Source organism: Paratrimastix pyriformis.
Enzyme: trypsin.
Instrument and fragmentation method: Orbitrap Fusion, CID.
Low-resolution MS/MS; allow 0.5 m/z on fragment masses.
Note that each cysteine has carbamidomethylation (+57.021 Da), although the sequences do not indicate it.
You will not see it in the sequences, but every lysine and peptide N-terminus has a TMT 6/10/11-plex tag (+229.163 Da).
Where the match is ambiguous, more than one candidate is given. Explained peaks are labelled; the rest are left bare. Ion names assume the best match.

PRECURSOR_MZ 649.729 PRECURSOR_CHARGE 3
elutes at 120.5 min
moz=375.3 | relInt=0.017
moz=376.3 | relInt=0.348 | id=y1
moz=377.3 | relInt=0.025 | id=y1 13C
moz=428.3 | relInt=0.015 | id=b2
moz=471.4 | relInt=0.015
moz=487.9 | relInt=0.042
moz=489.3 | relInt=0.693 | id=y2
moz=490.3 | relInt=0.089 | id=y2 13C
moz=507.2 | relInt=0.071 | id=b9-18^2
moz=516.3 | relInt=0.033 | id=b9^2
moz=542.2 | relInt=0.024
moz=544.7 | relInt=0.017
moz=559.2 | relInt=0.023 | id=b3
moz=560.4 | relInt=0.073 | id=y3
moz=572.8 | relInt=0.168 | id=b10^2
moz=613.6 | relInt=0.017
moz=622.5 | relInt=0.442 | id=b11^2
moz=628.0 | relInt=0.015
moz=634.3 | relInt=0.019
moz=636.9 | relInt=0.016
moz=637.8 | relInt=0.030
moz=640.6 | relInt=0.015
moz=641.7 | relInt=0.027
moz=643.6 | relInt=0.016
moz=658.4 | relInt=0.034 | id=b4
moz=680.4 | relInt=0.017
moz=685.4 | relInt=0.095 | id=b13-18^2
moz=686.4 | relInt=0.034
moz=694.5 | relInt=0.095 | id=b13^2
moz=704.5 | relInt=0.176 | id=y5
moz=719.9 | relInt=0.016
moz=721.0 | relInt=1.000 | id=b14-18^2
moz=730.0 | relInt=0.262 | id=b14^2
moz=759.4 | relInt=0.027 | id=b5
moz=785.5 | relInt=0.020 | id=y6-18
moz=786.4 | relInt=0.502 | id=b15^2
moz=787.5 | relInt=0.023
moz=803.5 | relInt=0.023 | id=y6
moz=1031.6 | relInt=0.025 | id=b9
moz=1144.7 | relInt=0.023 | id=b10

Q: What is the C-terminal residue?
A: Lysine, K.

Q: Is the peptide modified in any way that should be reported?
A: None.

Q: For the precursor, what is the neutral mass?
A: A neutral mass of 1946.165 Da follows from (m/z − 1.00728) × 3.

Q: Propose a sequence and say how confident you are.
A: VVMVTGGTGLVGSAIK [99%]

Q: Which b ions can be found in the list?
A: b2, b3, b4, b5, b9, b10, b11, b13, b14 and b15.

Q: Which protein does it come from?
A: GDP-L-fucose synthase (PAPYR_10347, A0ABQ8U7X3), residues 13 to 28.

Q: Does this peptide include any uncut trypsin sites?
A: No missed cleavages.

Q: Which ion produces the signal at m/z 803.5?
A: m/z 803.5: y6, the last 6 residues (VGSAIK), charge 1+.